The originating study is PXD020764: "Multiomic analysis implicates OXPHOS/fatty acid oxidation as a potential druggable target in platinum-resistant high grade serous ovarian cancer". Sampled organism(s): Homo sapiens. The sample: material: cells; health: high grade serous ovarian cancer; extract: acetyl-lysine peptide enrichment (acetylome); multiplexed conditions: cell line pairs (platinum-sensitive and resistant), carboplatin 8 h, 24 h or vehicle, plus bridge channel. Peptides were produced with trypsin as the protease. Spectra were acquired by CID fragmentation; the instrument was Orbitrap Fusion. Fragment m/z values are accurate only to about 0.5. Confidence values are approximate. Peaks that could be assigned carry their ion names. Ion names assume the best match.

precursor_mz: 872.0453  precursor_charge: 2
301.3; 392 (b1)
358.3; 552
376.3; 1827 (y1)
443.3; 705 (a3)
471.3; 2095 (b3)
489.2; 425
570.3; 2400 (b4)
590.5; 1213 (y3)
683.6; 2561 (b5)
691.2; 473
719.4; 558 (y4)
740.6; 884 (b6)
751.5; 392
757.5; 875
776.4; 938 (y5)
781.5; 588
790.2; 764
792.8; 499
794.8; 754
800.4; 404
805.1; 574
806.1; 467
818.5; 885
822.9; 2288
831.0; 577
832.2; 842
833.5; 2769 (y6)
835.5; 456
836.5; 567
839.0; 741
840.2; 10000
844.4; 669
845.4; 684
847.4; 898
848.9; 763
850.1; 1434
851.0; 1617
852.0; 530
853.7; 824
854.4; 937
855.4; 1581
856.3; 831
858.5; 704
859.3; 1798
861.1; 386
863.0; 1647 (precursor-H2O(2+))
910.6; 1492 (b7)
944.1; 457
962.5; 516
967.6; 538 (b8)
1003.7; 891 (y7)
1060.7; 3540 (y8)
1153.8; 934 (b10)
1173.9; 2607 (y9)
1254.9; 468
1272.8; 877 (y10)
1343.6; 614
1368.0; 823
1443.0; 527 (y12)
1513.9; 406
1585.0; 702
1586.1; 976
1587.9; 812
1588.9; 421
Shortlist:
* (+229.16)-AGLVIGK(+42.01)GGETIK(+229.16)	99%
Modified residues: a TMT 6/10/11-plex tag on the N-terminus, acetylation on K7 and a TMT 6/10/11-plex tag on K13
Theoretical neutral mass: 1742.0708 Da
Error: +3.0 ppm
Bonds covered: 10 of 12
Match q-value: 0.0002
Observed mass: 1742.076 Da